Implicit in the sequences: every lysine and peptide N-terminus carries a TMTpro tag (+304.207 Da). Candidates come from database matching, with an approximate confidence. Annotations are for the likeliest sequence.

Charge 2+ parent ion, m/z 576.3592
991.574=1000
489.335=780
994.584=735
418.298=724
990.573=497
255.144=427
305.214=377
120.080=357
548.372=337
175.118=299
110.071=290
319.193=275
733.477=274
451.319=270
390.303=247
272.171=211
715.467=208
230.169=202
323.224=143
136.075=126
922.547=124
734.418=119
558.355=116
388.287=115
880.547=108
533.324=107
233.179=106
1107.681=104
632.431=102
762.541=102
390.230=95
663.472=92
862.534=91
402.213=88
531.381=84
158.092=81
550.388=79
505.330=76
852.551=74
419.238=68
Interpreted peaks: imm. F 120.080, y1-NH3 158.092, y1 175.118, y2-NH3 255.144, y2 272.171, whole tag 305.214, a1 390.303, y3-NH3 402.213, b1 418.298, y3 419.238, b2 531.381, b3 632.431, b4-H2O 715.467, b4 733.477, y6 734.418, a5 852.551, b5-H2O 862.534, b5 880.547
Best hit: LLTTFPR
P(correct): 55%
Close rivals: LLTTPFR - 20%
Precursor neutral mass: 1150.704 Da

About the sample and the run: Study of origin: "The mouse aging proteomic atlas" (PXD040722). Sample species: Mus musculus. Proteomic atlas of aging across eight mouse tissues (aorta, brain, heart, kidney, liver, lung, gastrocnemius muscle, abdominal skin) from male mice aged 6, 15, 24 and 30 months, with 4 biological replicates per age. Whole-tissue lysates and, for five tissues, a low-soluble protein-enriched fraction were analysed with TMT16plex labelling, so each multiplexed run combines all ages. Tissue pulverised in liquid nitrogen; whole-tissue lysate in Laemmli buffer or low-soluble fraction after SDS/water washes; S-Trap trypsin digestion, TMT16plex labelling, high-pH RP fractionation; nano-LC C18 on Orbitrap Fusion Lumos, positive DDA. Sample details: strain: C57BL/6J; genotype: wild type; mixed in run: ages 6, 15, 24 and 30 months. The peptides come from proteins digested with trypsin. Spectrometer: Orbitrap Fusion Lumos.